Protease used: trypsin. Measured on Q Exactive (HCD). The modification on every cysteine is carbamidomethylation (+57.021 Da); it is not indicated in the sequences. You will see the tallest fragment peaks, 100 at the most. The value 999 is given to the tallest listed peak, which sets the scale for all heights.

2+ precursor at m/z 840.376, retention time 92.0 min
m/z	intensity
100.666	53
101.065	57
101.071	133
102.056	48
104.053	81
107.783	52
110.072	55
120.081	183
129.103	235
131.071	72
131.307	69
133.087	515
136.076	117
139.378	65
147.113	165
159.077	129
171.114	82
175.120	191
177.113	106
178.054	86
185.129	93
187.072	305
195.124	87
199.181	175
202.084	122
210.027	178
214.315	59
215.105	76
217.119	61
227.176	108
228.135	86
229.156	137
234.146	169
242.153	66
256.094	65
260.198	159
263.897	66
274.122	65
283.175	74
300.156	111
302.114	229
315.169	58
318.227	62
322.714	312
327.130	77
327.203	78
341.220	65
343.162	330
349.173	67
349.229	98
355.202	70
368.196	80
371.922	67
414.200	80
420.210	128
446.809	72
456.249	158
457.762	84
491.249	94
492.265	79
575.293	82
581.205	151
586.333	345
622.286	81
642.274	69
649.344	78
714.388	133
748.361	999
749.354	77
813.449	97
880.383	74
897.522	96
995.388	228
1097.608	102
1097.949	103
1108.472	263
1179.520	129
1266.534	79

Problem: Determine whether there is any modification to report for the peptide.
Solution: Modifications to report: none.

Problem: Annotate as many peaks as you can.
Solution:
  147.113 y1 +K
  234.146 y2 +S
  349.173 y3 +D
  420.210 y4 +A
  491.249 y5 +A
  622.286 y6 +M
  880.383 y8 +EE
  995.388 y9 +D
  1108.472 y10 +I
  1179.520 y11 +A
  187.072 b2 +DA
  300.156 b3 +L
  414.200 b4 +N
  129.103 y1-H2O
  217.119 y2-NH3
  159.077 a2
  274.122 int MAA
  315.169 int LNS
  102.056 immonium E
  104.053 immonium M

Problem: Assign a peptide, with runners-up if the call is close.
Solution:
#1 DALNSAIDEEMAADSK: almost certain

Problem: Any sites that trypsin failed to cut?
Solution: The peptide contains none.

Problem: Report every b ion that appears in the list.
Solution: b2, b3 and b4.